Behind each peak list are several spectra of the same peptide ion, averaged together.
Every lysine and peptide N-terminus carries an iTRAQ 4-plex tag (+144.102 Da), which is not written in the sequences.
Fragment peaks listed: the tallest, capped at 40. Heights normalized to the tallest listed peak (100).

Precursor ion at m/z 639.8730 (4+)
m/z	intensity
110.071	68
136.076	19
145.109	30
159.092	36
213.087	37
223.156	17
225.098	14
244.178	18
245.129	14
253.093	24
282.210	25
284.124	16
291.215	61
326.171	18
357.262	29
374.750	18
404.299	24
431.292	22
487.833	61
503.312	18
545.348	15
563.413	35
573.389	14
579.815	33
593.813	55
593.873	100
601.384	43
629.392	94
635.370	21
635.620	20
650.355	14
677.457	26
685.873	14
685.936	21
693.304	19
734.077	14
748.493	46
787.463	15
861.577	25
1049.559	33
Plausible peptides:
#1 VLPFWFDHIAPDILANKK (0.99)
Molecular formula: C116[13C]9H190N27[15N]3O27
Calculated monoisotopic mass: 2555.4630 Da
Matched intensity: 92%
Annotation:
110.071: Imm-H
145.109: intact tag
159.092: Imm-W
213.087: internal-PD
225.098: internal-DH-CO
244.178: b1
245.129: internal-PF
253.093: internal-DH
282.210: y2++
284.124: internal-APD
291.215: y1
326.171: internal-PDI
357.262: b2
374.750: y4++
431.292: y5++
487.833: y6++
503.312: y11+++
545.348: y7++
563.413: y2
573.389: a4
593.813: b8++
593.873: y8++
601.384: b4
629.392: y9++
635.370: p-H2O++++
635.620: p-NH3++++
650.355: b9++
677.457: y3
685.873: b10++
685.936: y10++
693.304: internal-PFWFD
734.077: y16+++
748.493: y4
787.463: b5
861.577: y5
1049.559: b7

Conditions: Sampled organism(s): Plasmodium falciparum. MS2 fragmentation method: HCD.